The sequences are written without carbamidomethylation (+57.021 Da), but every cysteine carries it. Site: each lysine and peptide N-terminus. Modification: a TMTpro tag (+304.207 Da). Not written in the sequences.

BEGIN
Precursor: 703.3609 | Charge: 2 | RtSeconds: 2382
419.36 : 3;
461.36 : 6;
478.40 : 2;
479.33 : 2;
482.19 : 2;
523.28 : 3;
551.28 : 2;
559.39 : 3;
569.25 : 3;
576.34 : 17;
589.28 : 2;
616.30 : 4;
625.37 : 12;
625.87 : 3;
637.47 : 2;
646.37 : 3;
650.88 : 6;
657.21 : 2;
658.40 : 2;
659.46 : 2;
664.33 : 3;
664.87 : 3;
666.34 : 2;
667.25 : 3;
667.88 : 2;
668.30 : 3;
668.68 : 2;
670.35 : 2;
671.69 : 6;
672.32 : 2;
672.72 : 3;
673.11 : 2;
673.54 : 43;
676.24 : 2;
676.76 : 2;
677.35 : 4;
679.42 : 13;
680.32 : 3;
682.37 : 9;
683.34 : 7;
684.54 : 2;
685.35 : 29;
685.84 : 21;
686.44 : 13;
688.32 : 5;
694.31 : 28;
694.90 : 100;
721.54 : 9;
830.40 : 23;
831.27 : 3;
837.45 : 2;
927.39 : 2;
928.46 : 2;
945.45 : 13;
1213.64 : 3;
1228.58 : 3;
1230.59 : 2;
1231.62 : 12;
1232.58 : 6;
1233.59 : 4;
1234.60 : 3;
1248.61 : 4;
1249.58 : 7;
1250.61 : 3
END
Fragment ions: {"569.25": "y5", "830.40": "y7 +FN", "945.45": "y8 +D", "461.36": "b1 +R", "576.34": "b2 +D", "837.45": "b4 +FN", "1231.62": "b8", "551.28": "y5-H2O", "927.39": "y8-H2O", "928.46": "y8-NH3", "559.39": "b2-NH3", "1213.64": "b8-H2O", "694.31": "parent-H2O 2+", "831.27": "y7 isotope", "1232.58": "b8 isotope"}
Assignment: RDFNSYGSR (confidence 0.99)
Modifications: only the fixed ones
Mass error: +0.1 ppm
Explained intensity: 25%
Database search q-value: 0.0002
Observed mass: 1404.707 Da
Stretches of unproven order: F3-N4, S5-S8

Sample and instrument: Sample source (organism): Streptomyces formicae. The sample: material: whole-cell biomass; medium: SFM agar; time: 5 days growth. The protease here was trypsin. Instrument and fragmentation method: Orbitrap Eclipse, CID. Expect fragment mass errors of up to 0.5 m/z.